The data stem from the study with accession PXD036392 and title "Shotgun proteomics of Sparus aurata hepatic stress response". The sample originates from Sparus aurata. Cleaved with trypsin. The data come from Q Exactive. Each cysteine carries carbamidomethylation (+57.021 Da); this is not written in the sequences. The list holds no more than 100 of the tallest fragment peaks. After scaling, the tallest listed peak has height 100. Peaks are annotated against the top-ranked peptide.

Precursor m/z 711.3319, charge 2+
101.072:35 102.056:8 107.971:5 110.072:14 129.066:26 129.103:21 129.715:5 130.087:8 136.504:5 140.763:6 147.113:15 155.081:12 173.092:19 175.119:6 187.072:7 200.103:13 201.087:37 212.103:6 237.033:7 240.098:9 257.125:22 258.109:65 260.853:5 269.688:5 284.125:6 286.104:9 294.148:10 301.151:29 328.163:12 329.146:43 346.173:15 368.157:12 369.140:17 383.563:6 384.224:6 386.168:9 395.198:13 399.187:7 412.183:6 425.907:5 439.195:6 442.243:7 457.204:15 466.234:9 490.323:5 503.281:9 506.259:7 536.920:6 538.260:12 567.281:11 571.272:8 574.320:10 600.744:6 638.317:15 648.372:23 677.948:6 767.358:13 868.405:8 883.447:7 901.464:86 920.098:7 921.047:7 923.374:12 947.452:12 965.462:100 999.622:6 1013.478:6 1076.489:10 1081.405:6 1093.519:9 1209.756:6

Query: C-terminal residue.
K, that is, lysine.

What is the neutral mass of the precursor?
Taking the proton mass 1.00728 off the m/z and then multiplying by 2 gives 1420.649 Da.

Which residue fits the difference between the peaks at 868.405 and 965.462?
The separation is 97.057, consistent with proline (P) at residue mass 97.053.

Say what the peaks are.
147.113  y1
294.148  y2
395.198  y3
466.234  y4
567.281  y5
638.317  y6
767.358  y7
868.405  y8
965.462  y9
1093.519  y10
201.087  b2
258.109  b3
329.146  b4
457.204  b5
129.103  y1-18
130.087  y1-17
503.281  y5-64
574.320  y6-64
901.464  y9-64
947.452  y9-18
1076.489  y10-17
538.260  y10-18^2+
240.098  b3-18
439.195  b5-18
173.092  a2
301.151  a4
129.066  int(GA)
187.072  int(EG)
200.103  int(AQ)
257.125  int(GAQ)
386.168  int(EGAQ)
399.187  int(PTEA)
571.272  int(PTEATA)
101.072  imm Q
102.056  imm E

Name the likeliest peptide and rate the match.
AEGAQPTEATATM(+15.99)K
Estimated confidence: secure

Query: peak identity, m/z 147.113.
m/z 147.113 = y1; the last residue (K), charge 1+.

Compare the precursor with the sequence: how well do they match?
The calculated m/z is 711.3325, so the error is -0.8 ppm.

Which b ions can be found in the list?
b2, b3, b4 and b5.